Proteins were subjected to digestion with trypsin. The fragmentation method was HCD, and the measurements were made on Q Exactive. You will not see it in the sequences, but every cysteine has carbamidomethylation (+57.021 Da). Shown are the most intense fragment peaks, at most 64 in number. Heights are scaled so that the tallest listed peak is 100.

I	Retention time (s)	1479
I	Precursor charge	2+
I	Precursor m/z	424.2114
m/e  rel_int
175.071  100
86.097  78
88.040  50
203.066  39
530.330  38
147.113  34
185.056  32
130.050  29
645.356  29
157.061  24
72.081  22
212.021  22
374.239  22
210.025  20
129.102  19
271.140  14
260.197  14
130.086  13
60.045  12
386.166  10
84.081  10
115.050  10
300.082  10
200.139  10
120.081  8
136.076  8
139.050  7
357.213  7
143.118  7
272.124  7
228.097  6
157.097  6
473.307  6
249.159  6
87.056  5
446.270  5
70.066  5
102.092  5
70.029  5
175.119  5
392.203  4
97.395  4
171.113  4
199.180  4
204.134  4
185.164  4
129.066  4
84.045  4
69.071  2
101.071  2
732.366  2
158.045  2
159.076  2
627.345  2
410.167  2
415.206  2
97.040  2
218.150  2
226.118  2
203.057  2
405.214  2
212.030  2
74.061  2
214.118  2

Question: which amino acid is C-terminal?
Lysine (K).

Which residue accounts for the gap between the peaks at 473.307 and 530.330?
The spacing of 57.023 matches glycine (G), whose residue mass is 57.021.

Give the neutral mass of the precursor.
Take the m/z, subtract 1.00728, multiply what remains by 2, and you get 846.408 Da.

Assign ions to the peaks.
147.113: y1; 260.197: y2; 374.239: y3; 473.307: y4; 530.330: y5; 645.356: y6; 203.066: b2; 129.102: y1-H2O; 130.086: y1-NH3; 357.213: y3-NH3; 627.345: y6-H2O; 185.056: b2-H2O; 300.082: b3-H2O; 88.040: a1; 175.071: a2; 415.206: prec-H2O++; 157.097: internal GV; 214.118: internal VN; 271.140: internal GVN; 272.124: internal DGV; 386.166: internal DGVN; 60.045: Imm-S; 72.081: Imm-V; 84.081: Imm-K-NH3; 86.097: Imm-L/I; 87.056: Imm-N

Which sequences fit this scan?
DSDGVNIK
Estimated confidence: 99%

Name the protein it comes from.
Aminopeptidase (PLOB_00022238, A0ABN8NND9), residues 265 to 272.